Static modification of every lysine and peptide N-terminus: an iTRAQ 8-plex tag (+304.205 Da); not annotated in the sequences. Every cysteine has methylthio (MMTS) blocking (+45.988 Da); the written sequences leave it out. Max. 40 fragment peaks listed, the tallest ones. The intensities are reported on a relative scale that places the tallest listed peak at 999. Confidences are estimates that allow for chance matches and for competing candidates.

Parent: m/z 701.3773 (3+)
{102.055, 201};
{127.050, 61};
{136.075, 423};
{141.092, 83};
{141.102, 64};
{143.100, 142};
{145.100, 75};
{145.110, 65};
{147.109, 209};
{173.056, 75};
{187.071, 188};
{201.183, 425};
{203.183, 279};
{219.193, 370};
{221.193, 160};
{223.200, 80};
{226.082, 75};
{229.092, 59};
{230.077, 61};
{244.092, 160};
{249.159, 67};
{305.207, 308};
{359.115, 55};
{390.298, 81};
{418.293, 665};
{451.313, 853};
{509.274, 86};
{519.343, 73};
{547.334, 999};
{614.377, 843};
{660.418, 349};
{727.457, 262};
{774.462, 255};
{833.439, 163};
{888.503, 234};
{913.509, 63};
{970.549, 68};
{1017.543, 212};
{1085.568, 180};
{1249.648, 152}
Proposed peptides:
- IEINNEN[Deamidated]GGELYK: probable, 90%
Modified residues: deamidation on N7
Monoisotopic mass: 2101.1153 Da
Mass error: -2.5 ppm
Cleavages seen: 10 of 12
Stretches of unproven order: G8-E10
Assigned peaks: 102.055 imm. E, 136.075 imm. Y, 173.056 internal N[Deamidated]G, 187.071 internal GE, 226.082 internal NE-18, 229.092 internal NN, 230.077 internal N[Deamidated]GG, 244.092 internal NE, 305.207 cleaved tag, 359.115 internal NEN[Deamidated], 390.298 a1, 418.293 b1, 451.313 y1, 519.343 a2, 547.334 b2, 614.377 y2, 660.418 b3, 727.457 y3, 774.462 b4, 888.503 b5, 970.549 y6, 1017.543 b6, 1085.568 y7

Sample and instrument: Source organism: Trichinella pseudospiralis. Experimental condition: material: excretory-secretory products of muscle larvae; time: muscle larva stage; isolates mixed: USA, Australia, Russia (2 channels each). The protease used was trypsin. The peptides were measured on Q Exactive.